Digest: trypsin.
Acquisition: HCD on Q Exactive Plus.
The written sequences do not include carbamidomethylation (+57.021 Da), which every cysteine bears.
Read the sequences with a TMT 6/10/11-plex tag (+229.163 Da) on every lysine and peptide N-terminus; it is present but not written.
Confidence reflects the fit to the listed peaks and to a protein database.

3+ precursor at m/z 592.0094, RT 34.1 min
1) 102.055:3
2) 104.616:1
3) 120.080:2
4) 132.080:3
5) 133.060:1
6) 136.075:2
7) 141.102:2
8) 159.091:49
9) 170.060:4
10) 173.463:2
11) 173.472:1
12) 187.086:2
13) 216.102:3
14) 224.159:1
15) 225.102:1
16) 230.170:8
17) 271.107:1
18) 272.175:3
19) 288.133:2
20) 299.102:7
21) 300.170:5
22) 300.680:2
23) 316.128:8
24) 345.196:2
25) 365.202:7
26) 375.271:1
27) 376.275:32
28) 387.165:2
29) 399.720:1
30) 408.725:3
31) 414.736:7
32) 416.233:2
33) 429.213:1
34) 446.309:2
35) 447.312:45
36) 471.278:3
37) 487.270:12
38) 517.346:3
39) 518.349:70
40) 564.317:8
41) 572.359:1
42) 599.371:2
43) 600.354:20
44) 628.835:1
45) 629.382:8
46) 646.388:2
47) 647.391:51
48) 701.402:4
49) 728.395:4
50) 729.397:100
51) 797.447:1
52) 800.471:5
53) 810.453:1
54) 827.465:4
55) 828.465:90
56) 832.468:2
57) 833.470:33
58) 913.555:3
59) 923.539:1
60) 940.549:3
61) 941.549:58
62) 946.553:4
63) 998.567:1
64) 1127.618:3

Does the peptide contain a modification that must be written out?
None.

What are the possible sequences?
DAALEVLWEAAK, very strong

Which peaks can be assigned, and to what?
- 376.28: y1
- 447.31: y2
- 224.16: y2(2+)
- 518.35: y3
- 647.39: y4
- 833.47: y5
- 946.55: y6
- 345.20: b1
- 416.23: b2
- 487.27: b3
- 600.35: b4
- 729.40: b5
- 828.47: b6
- 941.55: b7
- 1127.62: b8
- 629.38: y4-18
- 408.73: y5-17(2+)
- 810.45: b6-18
- 923.54: b7-18
- 572.36: a4
- 701.40: a5
- 800.47: a6
- 913.56: a7
- 272.18: int(LW-28)
- 288.13: int(WE-28)
- 300.17: int(LW)
- 316.13: int(WE)
- 387.17: int(WEA)
- 429.21: int(LWE)
- 102.06: Imm-E
- 159.09: Imm-W
- 230.17: whole tag

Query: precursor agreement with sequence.
The error is -0.8 ppm relative to the theoretical m/z of 592.0099.

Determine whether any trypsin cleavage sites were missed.
No site was missed.

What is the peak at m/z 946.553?
m/z 946.553 is labelled y6, which refers to the last 6 residues (LWEAAK), charge 1+.

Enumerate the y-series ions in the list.
y1, y2, y3, y4, y5 and y6.